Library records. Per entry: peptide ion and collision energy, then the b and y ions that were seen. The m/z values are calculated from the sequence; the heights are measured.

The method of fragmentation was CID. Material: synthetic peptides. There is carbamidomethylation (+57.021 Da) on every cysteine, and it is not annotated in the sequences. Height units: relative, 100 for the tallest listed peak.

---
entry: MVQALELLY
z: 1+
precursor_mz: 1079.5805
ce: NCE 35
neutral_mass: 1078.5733
mz: [359.175, 408.249, 430.212, 537.292, 543.296, 650.376, 672.339, 721.413, 785.423, 849.472, 898.507, 948.540]
intensity: [1, 1, 1, 1, 3, 1, 9, 1, 43, 1, 100, 1]
ion: ["b3", "y3", "b4", "y4", "b5", "y5", "b6", "y6", "b7", "y7", "b8", "y8"]

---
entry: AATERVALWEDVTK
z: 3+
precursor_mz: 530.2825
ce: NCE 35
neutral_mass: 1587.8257
mz: [174.118, 244.129, 248.160, 265.140, 296.153, 314.674, 347.229, 350.193, 373.172, 389.193, 406.735, 445.735, 462.256, 481.253, 499.775, 564.296, 591.298, 608.838, 621.809, 628.341, 671.344, 673.359, 699.378, 721.867, 723.883, 759.402, 777.378, 812.462, 890.462, 961.499, 998.542, 1060.567, 1341.680]
intensity: [1, 4, 4, 8, 2, 2, 5, 15, 1, 35, 32, 32, 13, 17, 13, 9, 35, 6, 6, 7, 7, 29, 17, 9, 100, 9, 58, 15, 23, 3, 1, 1, 1]
ion: ["y3(2+)", "b3", "y2", "b5(2+)", "y5(2+)", "b6(2+)", "y3", "b7(2+)", "b4", "y6(2+)", "b8(2+)", "y7(2+)", "y4", "y8(2+)", "b9(2+)", "b10(2+)", "y5", "y10(2+)", "b11(2+)", "b6", "b12(2+)", "y11(2+)", "b7", "b13(2+)", "y12(2+)", "y13(2+)", "y6", "b8", "y7", "y8", "b9", "y9", "b12"]

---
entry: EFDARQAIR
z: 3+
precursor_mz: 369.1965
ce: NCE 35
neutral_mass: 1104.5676
mz: [144.605, 175.119, 180.124, 244.153, 277.118, 288.203, 310.145, 322.204, 357.722, 359.240, 374.175, 392.145, 415.236, 463.182, 487.299, 488.770, 619.283]
intensity: [1, 9, 18, 6, 11, 24, 3, 33, 100, 37, 9, 3, 23, 70, 12, 7, 2]
ion: ["y2(2+)", "y1", "y3(2+)", "y4(2+)", "b2", "y2", "b5(2+)", "y5(2+)", "y6(2+)", "y3", "b6(2+)", "b3", "y7(2+)", "b4", "y4", "y8(2+)", "b5"]

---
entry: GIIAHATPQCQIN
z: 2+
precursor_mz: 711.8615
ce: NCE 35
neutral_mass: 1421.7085
mz: [246.145, 284.197, 355.234, 374.203, 381.219, 492.293, 525.263, 534.234, 563.330, 570.267, 589.293, 626.809, 645.835, 662.293, 664.378, 683.351, 759.345, 761.430, 860.393, 889.489, 931.430, 1049.520, 1068.489, 1139.526, 1177.578, 1252.610, 1290.662]
intensity: [1, 1, 1, 1, 1, 1, 1, 6, 3, 1, 20, 6, 100, 1, 53, 1, 48, 1, 3, 7, 1, 5, 1, 2, 7, 1, 1]
ion: ["y2", "b3", "b4", "y3", "b8(2+)", "b5", "b10(2+)", "y4", "b6", "y10(2+)", "b11(2+)", "y11(2+)", "b12(2+)", "y5", "b7", "y12(2+)", "y6", "b8", "y7", "b9", "y8", "b10", "y9", "y10", "b11", "y11", "b12"]

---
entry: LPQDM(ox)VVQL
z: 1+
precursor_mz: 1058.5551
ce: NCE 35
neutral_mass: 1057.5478
mz: [339.203, 359.229, 454.230, 458.297, 601.265, 605.333, 700.333, 720.360, 799.402, 848.418, 927.460, 945.471]
intensity: [1, 2, 10, 1, 14, 5, 58, 2, 94, 7, 100, 17]
ion: ["b3", "y3", "b4", "y4", "b5", "y5", "b6", "y6", "b7", "y7", "b8", "y8"]

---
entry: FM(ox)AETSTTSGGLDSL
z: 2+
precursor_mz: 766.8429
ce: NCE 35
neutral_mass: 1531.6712
mz: [219.134, 295.111, 334.161, 366.148, 447.245, 495.191, 504.266, 561.288, 596.238, 648.320, 683.271, 749.368, 784.318, 850.415, 885.366, 937.447, 972.398, 1029.419, 1038.495, 1086.441, 1167.538, 1199.525, 1238.575, 1314.552, 1385.610, 1401.584]
intensity: [2, 3, 6, 8, 2, 24, 7, 24, 17, 45, 20, 100, 14, 18, 27, 23, 20, 8, 41, 4, 5, 15, 1, 15, 1, 1]
ion: ["y2", "b2", "y3", "b3", "y4", "b4", "y5", "y6", "b5", "y7", "b6", "y8", "b7", "y9", "b8", "y10", "b9", "b10", "y11", "b11", "y12", "b12", "y13", "b13", "y14", "b14"]

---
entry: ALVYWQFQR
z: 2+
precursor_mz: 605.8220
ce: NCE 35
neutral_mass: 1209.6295
mz: [175.119, 185.128, 284.197, 289.656, 303.178, 382.696, 447.260, 450.246, 464.227, 513.761, 570.303, 578.305, 633.340, 761.398, 764.384, 908.466, 927.447, 1026.516, 1036.525]
intensity: [3, 12, 36, 1, 11, 2, 19, 35, 12, 56, 2, 36, 18, 20, 76, 9, 100, 27, 16]
ion: ["y1", "b2", "b3", "y4(2+)", "y2", "y5(2+)", "b4", "y3", "y6(2+)", "y7(2+)", "y8(2+)", "y4", "b5", "b6", "y5", "b7", "y6", "y7", "b8"]

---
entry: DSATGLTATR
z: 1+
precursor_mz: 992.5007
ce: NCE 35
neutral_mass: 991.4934
mz: [347.204, 375.151, 432.173, 448.251, 545.257, 561.336, 618.357, 646.304, 717.341, 719.405, 790.442, 818.389, 877.474]
intensity: [1, 1, 1, 1, 1, 1, 2, 1, 1, 1, 2, 1, 100]
ion: ["y3", "b4", "b5", "y4", "b6", "y5", "y6", "b7", "b8", "y7", "y8", "b9", "y9"]

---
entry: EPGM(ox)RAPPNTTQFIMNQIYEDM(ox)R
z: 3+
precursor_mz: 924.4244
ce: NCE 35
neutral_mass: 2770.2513
mz: [284.124, 294.134, 322.154, 329.652, 431.159, 437.181, 534.251, 542.740, 566.224, 584.774, 587.261, 608.260, 658.298, 664.802, 722.338, 729.287, 738.336, 755.350, 778.880, 802.366, 842.371, 844.400, 852.403, 901.422, 903.413, 960.435, 965.451, 966.446, 970.430, 1021.993, 1057.488, 1067.494, 1084.473, 1093.006, 1103.525, 1168.046, 1168.542, 1171.057, 1215.513, 1225.559, 1244.574, 1296.600, 1299.077, 1328.597, 1443.669, 1475.666, 1556.753, 1704.772, 1919.863]
intensity: [2, 3, 8, 1, 5, 20, 4, 5, 37, 4, 7, 9, 13, 9, 24, 100, 17, 5, 24, 33, 41, 48, 17, 19, 59, 3, 23, 8, 24, 53, 30, 7, 48, 2, 33, 16, 16, 6, 63, 11, 5, 4, 2, 18, 3, 38, 2, 1, 2]
ion: ["b3", "b5(2+)", "y2", "b6(2+)", "b4", "y3", "b10(2+)", "y8(2+)", "y4", "b11(2+)", "b5", "y9(2+)", "b6", "y10(2+)", "b13(2+)", "y5", "y11(2+)", "b7", "b14(2+)", "y12(2+)", "y6", "b15(2+)", "b8", "b16(2+)", "y14(2+)", "y15(2+)", "b17(2+)", "b9", "y7", "b18(2+)", "y17(2+)", "b10", "y8", "y18(2+)", "b19(2+)", "b20(2+)", "b11", "y19(2+)", "y9", "b21(2+)", "y20(2+)", "b12", "b22(2+)", "y10", "b13", "y11", "b14", "y13", "y15"]